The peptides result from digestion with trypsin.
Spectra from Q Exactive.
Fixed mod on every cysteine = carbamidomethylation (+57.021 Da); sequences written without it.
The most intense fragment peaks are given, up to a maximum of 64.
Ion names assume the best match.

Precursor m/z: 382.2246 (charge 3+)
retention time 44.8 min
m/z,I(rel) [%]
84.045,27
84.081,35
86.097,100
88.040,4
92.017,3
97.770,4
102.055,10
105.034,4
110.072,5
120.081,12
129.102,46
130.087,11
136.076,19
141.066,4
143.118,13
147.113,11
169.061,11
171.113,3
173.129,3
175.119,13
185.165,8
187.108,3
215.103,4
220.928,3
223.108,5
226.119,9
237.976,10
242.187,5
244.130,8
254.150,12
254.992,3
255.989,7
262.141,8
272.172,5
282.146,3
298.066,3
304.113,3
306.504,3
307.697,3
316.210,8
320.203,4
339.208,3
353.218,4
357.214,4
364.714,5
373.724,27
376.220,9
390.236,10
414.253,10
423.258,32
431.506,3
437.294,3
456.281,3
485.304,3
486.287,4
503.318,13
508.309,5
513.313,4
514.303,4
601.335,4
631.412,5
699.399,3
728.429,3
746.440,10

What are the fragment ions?
immonium E-H2O at 84.045; immonium K-NH3 at 84.081; immonium L/I at 86.097; immonium D at 88.040; a(1) at 102.055; y(1)-H2O at 129.102; y(1)-NH3 at 130.087; int. GI-CO at 143.118; y(1) at 147.113; b(2)-H2O at 169.061; int. GI at 171.113; y(3)-NH3++ at 187.108; int. VD at 215.103; int. KI at 242.187; y(2)-H2O at 244.130; y(2) at 262.141; b(3)-H2O at 282.146; y(5)-NH3++ at 307.697; y(5)++ at 316.210; y(8)+++ at 320.203; y(9)+++ at 339.208; int. DKI at 357.214; y(6)-H2O++ at 364.714; y(6)++ at 373.724; precursor-H2O+++ at 376.220; y(3) at 390.236; y(7)-H2O++ at 414.253; y(7)++ at 423.258; int. IVDK at 456.281; y(4)-H2O at 485.304; y(4)-NH3 at 486.287; y(4) at 503.318; y(9)++ at 508.309; y(5) at 631.412; y(6)-H2O at 728.429; y(6) at 746.440

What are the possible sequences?
  EGIVDKIKDK - 0.99